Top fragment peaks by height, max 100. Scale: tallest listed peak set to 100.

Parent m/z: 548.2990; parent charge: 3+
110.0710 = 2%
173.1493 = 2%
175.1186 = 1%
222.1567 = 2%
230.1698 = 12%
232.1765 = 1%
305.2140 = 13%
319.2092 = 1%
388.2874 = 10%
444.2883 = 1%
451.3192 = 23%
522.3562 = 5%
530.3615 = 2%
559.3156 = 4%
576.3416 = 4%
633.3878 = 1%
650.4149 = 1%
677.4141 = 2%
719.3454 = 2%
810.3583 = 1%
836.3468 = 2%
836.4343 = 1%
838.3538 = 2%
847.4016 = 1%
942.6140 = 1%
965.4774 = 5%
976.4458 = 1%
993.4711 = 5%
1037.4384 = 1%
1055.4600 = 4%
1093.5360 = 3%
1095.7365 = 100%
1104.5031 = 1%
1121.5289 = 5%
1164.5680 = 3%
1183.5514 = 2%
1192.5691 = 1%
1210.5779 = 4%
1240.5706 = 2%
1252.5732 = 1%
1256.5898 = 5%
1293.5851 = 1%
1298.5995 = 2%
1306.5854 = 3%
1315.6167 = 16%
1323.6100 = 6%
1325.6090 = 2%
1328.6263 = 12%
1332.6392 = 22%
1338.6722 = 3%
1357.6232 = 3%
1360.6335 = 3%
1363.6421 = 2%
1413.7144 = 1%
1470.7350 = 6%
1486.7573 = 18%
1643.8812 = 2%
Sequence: (tmtpro)-RDC(cam)QEQAK(tmtpro)
Estimated confidence: firm
Other contenders: -
Formula: C55[13C]14H117N17[15N]4O22S | Monoisotopic mass: 1641.8754 Da | Error: -0.1 ppm | Matched intensity: 23% | Stretches of unproven order: R1-D2, C3-E5
Annotation:
- 451.3192: y1
- 522.3562: y2
- 650.4149: y3
- 576.3416: b2
- 993.4711: b5
- 1121.5289: b6
- 1192.5691: b7
- 633.3878: y3-NH3
- 1164.5680: y7-H2O
- 559.3156: b2-NH3
- 719.3454: b3-NH3
- 847.4016: b4-NH3
- 976.4458: b5-NH3
- 1104.5031: b6-NH3
- 965.4774: a5
- 1093.5360: a6
- 305.2140: whole tag

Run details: Taxon: Mus musculus. The sample: material: chondrocytes; extract: total protein (unenriched); fraction: 09. Digestion of the proteins employed trypsin. Instrument used: Orbitrap Fusion Lumos.